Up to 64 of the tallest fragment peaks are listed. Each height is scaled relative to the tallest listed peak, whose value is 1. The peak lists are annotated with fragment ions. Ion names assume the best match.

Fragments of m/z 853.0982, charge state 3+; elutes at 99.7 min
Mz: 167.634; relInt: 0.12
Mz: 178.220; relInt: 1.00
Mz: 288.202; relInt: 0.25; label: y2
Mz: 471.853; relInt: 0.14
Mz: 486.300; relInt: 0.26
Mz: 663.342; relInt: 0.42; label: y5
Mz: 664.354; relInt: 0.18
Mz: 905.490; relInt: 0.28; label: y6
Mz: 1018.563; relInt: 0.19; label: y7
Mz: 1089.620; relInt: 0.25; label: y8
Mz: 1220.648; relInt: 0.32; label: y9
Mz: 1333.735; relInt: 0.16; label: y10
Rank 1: QTLFEDSFQQIMALK(+114.04)PYDLR 90%
Modified residues: a diglycine remnant of ubiquitin on K15 | Chemical formula: C115H177N29O35S | Calculated monoisotopic mass: 2556.2683 Da | Matched intensity: 52% | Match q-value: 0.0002 | Observed mass: 2556.273 Da | Residues the ladder does not order: Q1-Q10, P16-D18, L19-R20

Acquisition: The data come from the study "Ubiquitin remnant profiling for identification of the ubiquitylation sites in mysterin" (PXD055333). Sample: Homo sapiens. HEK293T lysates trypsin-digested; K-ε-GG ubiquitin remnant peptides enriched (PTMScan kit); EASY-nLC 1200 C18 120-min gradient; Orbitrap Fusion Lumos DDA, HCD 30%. Experimental condition: strain: HEK293T; material: cells; genotype: mysterin wild type overexpression; extract: K-ε-GG ubiquitin remnant peptide enrichment. Protease: trypsin. Instrument = Orbitrap Fusion Lumos; fragmentation = HCD.